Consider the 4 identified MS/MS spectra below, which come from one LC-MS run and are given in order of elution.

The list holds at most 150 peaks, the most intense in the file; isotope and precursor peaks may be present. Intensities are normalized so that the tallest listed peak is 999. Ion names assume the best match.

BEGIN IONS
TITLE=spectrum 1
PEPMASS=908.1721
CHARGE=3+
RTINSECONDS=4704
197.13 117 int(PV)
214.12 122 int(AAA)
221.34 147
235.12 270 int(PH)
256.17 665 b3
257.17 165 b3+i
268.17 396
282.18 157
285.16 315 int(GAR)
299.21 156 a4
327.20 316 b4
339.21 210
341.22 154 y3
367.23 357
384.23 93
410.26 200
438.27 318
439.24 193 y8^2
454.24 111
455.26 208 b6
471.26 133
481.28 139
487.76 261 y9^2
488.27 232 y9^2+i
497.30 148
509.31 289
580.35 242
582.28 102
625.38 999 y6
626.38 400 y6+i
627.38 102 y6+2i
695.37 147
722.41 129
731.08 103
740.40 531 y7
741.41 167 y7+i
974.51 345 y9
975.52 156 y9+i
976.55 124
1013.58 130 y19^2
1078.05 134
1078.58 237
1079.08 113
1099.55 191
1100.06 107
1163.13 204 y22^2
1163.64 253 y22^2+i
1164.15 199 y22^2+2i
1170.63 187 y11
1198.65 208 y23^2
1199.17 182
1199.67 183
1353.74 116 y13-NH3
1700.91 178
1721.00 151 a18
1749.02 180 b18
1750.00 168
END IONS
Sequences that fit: {"ALAAAGLEVTAIRDVTPVPHN[Deamidated]GARPPK": "90%"}
Bond coverage: 11 of 26
Neutral mass: 2721.494 Da

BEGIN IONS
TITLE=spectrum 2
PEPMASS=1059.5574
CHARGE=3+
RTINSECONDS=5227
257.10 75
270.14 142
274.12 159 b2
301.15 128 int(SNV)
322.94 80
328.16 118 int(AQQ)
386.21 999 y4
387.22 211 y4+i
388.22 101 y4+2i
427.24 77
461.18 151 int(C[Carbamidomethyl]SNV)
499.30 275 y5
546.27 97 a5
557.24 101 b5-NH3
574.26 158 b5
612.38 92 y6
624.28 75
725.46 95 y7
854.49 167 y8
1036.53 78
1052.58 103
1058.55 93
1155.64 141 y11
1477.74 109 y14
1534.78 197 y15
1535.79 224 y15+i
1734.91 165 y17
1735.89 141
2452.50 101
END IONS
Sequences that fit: {"LC[Carbamidomethyl]SNVLAQQVVQTSLGGHQSVDELLLPGGR via the M+1 peak": "90%"}
Bond coverage: 11 of 29
Neutral mass: 3175.650 Da (M+1 peak)

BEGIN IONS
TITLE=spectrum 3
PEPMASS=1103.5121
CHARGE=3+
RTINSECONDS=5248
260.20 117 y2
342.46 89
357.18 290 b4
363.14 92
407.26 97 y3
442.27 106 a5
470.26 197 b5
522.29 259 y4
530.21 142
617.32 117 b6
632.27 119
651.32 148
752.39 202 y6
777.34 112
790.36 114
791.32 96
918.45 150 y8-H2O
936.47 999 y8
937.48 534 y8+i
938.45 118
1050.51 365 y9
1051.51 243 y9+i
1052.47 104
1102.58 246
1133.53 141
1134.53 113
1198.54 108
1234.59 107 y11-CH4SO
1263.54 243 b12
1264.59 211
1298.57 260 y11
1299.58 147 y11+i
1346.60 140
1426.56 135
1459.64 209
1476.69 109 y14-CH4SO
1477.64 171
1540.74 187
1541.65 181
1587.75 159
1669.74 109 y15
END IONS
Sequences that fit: {"GLADIFC[Carbamidomethyl]SQGVDYVIEGGQTM[Oxidation]NPSTEDFIK via the M+1 peak": "90%"}
Bond coverage: 12 of 29
Neutral mass: 3307.514 Da (M+1 peak)

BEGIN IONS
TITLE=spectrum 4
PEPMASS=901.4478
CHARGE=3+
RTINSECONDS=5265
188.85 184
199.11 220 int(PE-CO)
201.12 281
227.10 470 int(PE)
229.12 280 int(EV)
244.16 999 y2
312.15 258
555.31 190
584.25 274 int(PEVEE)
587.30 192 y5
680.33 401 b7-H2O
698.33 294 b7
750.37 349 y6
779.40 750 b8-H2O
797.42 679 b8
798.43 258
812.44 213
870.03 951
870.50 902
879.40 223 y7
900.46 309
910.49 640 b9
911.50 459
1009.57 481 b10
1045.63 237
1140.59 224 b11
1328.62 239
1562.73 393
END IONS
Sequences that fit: {"VHTSTATVLVMPEVEEVEYDIDPK via the M+1 peak": "90%"}
Bond coverage: 9 of 23
Neutral mass: 2701.322 Da (M+1 peak)

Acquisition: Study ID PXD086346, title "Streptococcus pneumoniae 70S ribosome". organism=Streptococcus pneumoniae TIGR4. The sample: strain: TIGR4; material: purified 70S ribosome; extract: in-gel trypsin digest, three gel slices. enzyme=trypsin. The instrument in this experiment was Q Exactive HF.